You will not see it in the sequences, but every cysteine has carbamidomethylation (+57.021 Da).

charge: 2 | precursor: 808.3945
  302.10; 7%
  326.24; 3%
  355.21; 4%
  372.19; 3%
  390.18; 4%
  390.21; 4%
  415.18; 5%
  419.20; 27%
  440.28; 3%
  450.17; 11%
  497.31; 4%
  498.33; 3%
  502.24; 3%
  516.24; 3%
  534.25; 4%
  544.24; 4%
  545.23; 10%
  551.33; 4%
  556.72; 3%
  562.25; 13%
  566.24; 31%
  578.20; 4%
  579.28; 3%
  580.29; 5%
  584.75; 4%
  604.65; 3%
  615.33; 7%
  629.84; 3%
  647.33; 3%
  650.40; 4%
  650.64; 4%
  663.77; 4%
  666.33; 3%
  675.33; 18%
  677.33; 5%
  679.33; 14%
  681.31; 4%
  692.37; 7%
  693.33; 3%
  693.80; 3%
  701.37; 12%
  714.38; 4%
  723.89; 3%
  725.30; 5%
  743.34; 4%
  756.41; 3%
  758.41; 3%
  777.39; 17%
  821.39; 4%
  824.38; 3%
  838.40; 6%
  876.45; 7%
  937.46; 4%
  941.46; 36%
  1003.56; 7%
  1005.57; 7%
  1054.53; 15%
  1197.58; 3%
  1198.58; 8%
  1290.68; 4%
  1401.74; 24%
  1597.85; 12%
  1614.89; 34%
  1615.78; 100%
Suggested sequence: IGDEFLYVLM(ox)PM(ox)R (0.99)
Modifications: oxidation on M10 and oxidation on M12; Elemental formula: C73H114N16O21S2; Precursor error: -2.6 ppm; Matched intensity: 50%; Backbone bonds with an ion: 7 of 12; Species: Akkermansia muciniphila; Observed mass: 1614.774 Da; Residues the ladder does not order: I1-E4, P11-R13
Interpreted peaks: 355.21: y3-CH4SO | 415.18: b4 | 419.20: y3 | 502.24: y4-CH4SO | 544.24: b5-H2O | 562.25: b5 | 566.24: y4 | 647.33: a6 | 675.33: b6 | 679.33: y5 | 743.34: y12-NH3++ | 838.40: b7 | 937.46: b8 | 941.46: y7 | 1054.53: y8 | 1197.58: b10 | 1615.78: p

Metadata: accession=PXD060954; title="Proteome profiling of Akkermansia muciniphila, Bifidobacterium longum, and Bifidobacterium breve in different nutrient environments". Origin (species): Akkermansia muciniphila ATCC BAA-835. Proteolysis was carried out with trypsin. Data were collected on timsTOF Pro.